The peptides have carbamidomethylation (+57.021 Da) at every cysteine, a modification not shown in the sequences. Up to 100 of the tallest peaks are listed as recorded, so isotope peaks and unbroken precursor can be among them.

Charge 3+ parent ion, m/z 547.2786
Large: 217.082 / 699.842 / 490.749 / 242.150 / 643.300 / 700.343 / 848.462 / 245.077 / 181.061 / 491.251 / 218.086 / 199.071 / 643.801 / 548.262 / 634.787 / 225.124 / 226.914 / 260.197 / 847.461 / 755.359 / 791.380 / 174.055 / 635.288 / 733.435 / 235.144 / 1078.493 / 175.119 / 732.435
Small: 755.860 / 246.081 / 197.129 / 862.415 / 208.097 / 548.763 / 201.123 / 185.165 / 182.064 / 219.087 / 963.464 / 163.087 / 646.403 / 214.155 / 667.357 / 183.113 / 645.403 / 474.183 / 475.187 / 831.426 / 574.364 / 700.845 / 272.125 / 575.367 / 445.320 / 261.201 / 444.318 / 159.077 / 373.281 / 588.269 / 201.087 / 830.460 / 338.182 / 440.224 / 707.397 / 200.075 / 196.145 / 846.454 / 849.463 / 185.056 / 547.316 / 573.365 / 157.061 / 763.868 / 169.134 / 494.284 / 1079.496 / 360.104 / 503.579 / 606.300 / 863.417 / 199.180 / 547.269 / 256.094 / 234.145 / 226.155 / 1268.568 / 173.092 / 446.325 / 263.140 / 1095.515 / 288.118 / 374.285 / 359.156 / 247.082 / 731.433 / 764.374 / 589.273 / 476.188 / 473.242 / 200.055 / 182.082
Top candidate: LQIW[+3.9949]DTAGQERYR
Estimated confidence: 90%
PTMs: oxidation to kynurenine on W4 | Theoretical neutral mass: 1638.8114 Da | Cleavages seen: 9 of 12 | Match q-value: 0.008 | Stretches of unproven order: A7-E10
Fragment matches:
  175.12 y1
  338.18 y2
  494.28 y3
  440.22 y7++
  490.75 y8++
  1095.52 y9
  643.30 y10++
  699.84 y11++
  763.87 y12++
  242.15 b2
  606.30 y4-NH3
  791.38 y6-NH3
  862.42 y7-NH3
  963.46 y8-NH3
  1078.49 y9-NH3
  1268.57 y10-NH3
  634.79 y10-NH3++
  755.36 y12-NH3++
  225.12 b2-NH3
  214.16 a2
  288.12 internal DTA
  491.25 y8++ isotope
  635.29 y10-NH3++ isotope
  643.80 y10++ isotope
  700.34 y11++ isotope
  700.85 y11++ 2nd isotope
  755.86 y12-NH3++ isotope
  764.37 y12++ isotope
  863.42 y7-NH3 isotope
  1079.50 y9-NH3 isotope

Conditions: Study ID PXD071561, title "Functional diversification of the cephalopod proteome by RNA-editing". The sample derives from Doryteuthis pealeii. The sample was digested using trypsin. The peptide ions were fragmented by HCD; the mass spectrometer was Orbitrap Exploris 480.